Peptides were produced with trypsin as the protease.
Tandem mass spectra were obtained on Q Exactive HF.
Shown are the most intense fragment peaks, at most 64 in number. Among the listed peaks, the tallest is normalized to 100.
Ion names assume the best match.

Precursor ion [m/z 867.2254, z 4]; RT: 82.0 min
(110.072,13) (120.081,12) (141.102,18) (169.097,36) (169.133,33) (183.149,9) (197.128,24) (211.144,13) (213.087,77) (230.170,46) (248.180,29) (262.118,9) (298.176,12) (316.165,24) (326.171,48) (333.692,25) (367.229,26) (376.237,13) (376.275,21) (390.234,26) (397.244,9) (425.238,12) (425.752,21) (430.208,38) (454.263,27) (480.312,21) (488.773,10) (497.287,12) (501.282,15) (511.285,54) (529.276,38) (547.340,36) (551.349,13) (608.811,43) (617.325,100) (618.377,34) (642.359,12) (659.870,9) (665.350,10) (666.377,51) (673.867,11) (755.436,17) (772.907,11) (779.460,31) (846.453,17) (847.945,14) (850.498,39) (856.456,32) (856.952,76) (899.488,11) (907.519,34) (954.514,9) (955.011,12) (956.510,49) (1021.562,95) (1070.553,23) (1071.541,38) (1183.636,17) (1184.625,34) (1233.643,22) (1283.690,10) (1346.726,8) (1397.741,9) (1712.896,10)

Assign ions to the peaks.
110.072,immonium H
120.081,immonium F
141.102,int. PA-CO
169.097,int. PA
169.133,int. PV-CO
183.149,int. LP-CO
197.128,int. PV
211.144,int. LP
213.087,int. PD
230.170,tag ion
262.118,int. FN
316.165,int. PAF
326.171,int. PDL
333.692,b(4)++
367.229,b(1)
376.275,y(1)
390.234,b(5)++
425.238,int. PDLV
425.752,b(6)++
430.208,int. PAFN
454.263,b(7)++
480.312,b(2)
511.285,b(8)++
529.276,int. PAFNV
547.340,y(3)
551.349,b(3)
608.811,b(10)-NH3++
617.325,b(10)++
618.377,y(4)
642.359,int. PAFNVI
665.350,b(11)-NH3++
666.377,b(4)
673.867,b(11)++
755.436,y(5)
779.460,b(5)
847.945,y(15)-NH3++
850.498,b(6)
856.456,y(15)++
899.488,y(7)
907.519,b(7)
954.514,y(17)++
955.011,y(17)++ isotope
956.510,y(8)
1021.562,b(8)
1070.553,y(9)
1183.636,y(10)
1233.643,b(10)
1346.726,b(11)

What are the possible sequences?
[TMT6plex]-HIADLAGNPDLVLPVPAFNVINGGSHAGNK[TMT6plex], near certain